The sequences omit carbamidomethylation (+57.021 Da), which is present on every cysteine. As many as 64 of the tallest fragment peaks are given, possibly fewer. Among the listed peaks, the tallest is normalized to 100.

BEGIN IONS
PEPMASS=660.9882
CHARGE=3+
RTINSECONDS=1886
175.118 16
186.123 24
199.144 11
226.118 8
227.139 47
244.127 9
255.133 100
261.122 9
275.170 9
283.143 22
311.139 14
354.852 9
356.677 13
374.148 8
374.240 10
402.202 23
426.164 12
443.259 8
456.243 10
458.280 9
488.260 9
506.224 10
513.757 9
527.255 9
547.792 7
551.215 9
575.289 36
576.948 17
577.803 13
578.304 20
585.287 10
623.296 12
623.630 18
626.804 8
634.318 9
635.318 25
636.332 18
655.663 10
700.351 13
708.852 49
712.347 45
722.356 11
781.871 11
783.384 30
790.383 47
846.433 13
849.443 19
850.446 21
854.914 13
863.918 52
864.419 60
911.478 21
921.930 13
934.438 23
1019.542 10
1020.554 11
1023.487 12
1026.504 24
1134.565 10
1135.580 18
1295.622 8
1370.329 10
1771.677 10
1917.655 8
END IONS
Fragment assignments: [(175.118, "y1+"), (227.139, "a2+"), (244.127, "internal-DK"), (255.133, "b2+"), (283.143, "internal-FY-CO"), (311.139, "internal-FY"), (356.677, "y6++"), (402.202, "b3+"), (426.164, "internal-DFY"), (443.259, "internal-KDKA"), (456.243, "y8++"), (488.260, "y4+"), (506.224, "internal-FDKD"), (513.757, "y9++"), (527.255, "y13+++"), (575.289, "y5+"), (577.803, "y10++"), (708.852, "y12++"), (781.871, "y13-NH3++"), (783.384, "y7+"), (790.383, "y13++"), (854.914, "y14-H2O++"), (863.918, "y14++"), (864.419, "y14++ isotope"), (911.478, "y8+"), (1026.504, "y9+")]
Proposed peptides: {"[Delta:H(2)C(2)]-IDFYFDKDKAHSNQAR": "55%", "none of these": "45%"}

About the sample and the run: Source organism: Flavobacterium johnsoniae UW101. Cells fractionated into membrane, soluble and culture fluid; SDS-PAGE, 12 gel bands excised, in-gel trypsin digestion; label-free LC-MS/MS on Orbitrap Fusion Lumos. Experimental condition: strain: UW101; extract: SDS-PAGE gel bands, trypsin digest. Protease used: trypsin. The mass spectrometer was Orbitrap Fusion Lumos.